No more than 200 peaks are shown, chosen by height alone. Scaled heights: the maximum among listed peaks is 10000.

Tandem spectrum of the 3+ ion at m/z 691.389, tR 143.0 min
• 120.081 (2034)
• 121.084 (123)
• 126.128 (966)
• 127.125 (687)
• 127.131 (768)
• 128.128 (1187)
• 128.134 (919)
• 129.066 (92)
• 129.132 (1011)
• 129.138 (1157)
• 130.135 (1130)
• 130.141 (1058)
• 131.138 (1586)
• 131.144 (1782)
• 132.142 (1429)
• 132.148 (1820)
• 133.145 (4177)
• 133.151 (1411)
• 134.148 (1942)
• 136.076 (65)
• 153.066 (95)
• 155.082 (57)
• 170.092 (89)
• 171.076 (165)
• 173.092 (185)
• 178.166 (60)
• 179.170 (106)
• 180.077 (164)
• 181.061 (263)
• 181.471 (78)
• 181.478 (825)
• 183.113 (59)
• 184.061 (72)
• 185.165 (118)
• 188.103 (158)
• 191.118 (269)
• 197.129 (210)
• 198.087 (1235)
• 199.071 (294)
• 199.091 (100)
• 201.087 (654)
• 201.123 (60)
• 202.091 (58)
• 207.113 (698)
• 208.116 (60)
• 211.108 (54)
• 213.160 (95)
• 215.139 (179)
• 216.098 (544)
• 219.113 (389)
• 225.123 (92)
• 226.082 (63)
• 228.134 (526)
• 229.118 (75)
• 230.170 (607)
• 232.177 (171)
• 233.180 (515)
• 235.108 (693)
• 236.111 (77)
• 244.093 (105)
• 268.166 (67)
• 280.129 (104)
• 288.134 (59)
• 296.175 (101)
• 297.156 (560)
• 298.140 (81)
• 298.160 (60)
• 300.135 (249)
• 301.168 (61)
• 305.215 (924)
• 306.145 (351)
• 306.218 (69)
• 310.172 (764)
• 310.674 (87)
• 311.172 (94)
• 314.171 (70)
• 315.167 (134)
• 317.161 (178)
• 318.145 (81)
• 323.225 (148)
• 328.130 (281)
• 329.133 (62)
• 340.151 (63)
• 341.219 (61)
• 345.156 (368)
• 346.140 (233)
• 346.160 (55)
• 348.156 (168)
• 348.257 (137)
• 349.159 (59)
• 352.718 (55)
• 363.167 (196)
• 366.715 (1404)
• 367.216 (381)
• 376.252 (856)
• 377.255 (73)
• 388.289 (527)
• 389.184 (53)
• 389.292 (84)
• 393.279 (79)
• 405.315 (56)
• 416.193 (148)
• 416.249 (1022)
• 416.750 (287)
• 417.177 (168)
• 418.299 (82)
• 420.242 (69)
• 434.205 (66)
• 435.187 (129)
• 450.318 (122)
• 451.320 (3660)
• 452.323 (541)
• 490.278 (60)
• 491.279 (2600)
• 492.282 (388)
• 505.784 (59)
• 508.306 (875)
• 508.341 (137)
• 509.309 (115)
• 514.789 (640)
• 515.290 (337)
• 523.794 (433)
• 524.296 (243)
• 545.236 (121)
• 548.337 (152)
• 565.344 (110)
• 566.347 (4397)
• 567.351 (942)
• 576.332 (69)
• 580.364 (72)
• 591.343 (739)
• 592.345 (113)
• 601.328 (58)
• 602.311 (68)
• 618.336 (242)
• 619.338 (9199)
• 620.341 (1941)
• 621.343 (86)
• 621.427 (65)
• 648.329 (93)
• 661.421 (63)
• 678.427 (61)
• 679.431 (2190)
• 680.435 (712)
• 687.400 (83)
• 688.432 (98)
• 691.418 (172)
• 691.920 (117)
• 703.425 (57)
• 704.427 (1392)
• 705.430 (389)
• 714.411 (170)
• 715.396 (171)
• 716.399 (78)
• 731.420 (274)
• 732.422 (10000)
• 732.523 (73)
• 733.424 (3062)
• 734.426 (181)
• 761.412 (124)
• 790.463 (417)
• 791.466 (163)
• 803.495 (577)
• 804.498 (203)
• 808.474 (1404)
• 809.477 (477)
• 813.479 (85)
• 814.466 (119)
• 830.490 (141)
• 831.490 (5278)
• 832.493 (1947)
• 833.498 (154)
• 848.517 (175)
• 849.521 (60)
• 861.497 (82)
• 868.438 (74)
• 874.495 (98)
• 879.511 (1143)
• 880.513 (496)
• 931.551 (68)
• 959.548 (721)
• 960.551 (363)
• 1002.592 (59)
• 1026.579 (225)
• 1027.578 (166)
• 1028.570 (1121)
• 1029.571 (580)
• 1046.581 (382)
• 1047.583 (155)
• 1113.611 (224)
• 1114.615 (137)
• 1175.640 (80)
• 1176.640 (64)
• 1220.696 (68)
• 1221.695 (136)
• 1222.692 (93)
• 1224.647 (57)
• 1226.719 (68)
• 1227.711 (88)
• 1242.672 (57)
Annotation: 451.320 y1 | 566.347 y2 | 679.431 y3 | 808.474 y4 | 879.511 y5 | 1026.579 y6 | 1113.611 y7 | 376.252 b1 | 491.279 b2 | 619.338 b3 | 732.422 b4 | 831.490 b5 | 959.548 b6 | 1046.581 b7 | 548.337 y2-H2O | 661.421 y3-H2O | 790.463 y4-H2O | 861.497 y5-H2O | 1224.647 y8-NH3 | 601.328 b3-H2O | 602.311 b3-NH3 | 714.411 b4-H2O | 715.396 b4-NH3 | 813.479 b5-H2O | 814.466 b5-NH3 | 1028.570 b7-H2O | 1175.640 b8-H2O | 348.257 a1 | 591.343 a3 | 704.427 a4 | 803.495 a5 | 931.551 a6 | 173.092 int. AE-CO | 185.165 int. LV-CO | 188.103 int. QS-CO | 191.118 int. FA-CO | 198.087 int. QS-H2O | 201.087 int. AE | 201.123 int. LD-CO | 207.113 int. SF-CO | 213.160 int. LV | 216.098 int. QS | 219.113 int. FA | 228.134 int. VQ | 229.118 int. LD | 235.108 int. SF | 244.093 int. DQ | 288.134 int. SFA-H2O | 297.156 int. VQS-H2O | 306.145 int. SFA | 314.171 int. AEL | 315.167 int. VQS | 341.219 int. QLV | 345.156 int. QSF-H2O | 348.156 int. FAE | 363.167 int. QSF | 434.205 int. QSFA | 435.187 int. SFAE | 120.081 F immonium | 305.215 tag ion | 126.128 tag reporter | 127.125 tag reporter | 127.131 tag reporter | 128.128 tag reporter | 128.134 tag reporter | 129.132 tag reporter | 129.138 tag reporter | 130.135 tag reporter | 130.141 tag reporter | 131.138 tag reporter | 131.144 tag reporter | 132.142 tag reporter | 132.148 tag reporter | 133.145 tag reporter | 133.151 tag reporter | 134.148 tag reporter | 121.084 F immonium isotope | 199.091 int. QS-H2O isotope | 202.091 int. AE isotope | 208.116 int. SF-CO isotope | 236.111 int. SF isotope | 298.160 int. VQS-H2O isotope | 306.218 tag ion isotope | 346.160 int. QSF-H2O isotope | 349.159 int. FAE isotope | 377.255 b1 isotope | 452.323 y1 isotope | 492.282 b2 isotope | 567.351 y2 isotope | 592.345 a3 isotope | 620.341 b3 isotope | 621.343 b3 2nd isotope | 680.435 y3 isotope | 705.430 a4 isotope | 716.399 b4-NH3 isotope | 733.424 b4 isotope | 734.426 b4 2nd isotope | 791.466 y4-H2O isotope | 804.498 a5 isotope | 809.477 y4 isotope | 832.493 b5 isotope | 833.498 b5 2nd isotope | 880.513 y5 isotope | 960.551 b6 isotope | 1027.578 y6 isotope | 1029.571 b7-H2O isotope | 1047.583 b7 isotope | 1114.615 y7 isotope | 1176.640 b8-H2O isotope
Likeliest peptide: [+304.2071]-ADQLVQSFAELDK[+304.2071]
Match probability: 0.99
Next best: -
PTMs: a TMTpro tag on the N-terminus and a TMTpro tag on K13; Elemental formula: C80[13C]14H152N18[15N]4O29; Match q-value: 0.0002; Neutral mass: 2071.145 Da; Residues the ladder does not order: none

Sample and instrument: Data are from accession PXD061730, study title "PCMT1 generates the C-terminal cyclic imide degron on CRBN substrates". The study's record names Homo sapiens and Mus musculus. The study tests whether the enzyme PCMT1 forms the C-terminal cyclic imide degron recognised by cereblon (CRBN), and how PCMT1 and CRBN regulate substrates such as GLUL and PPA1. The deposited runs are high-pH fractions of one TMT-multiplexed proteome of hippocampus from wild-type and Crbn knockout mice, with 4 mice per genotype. Recorded for this sample: run type: fraction series; material: hippocampus; tmt channels: wild type and Crbn knockout mice (4 each); fraction: 10. Cleaved with trypsin. Recorded with HCD fragmentation (instrument: Orbitrap Eclipse).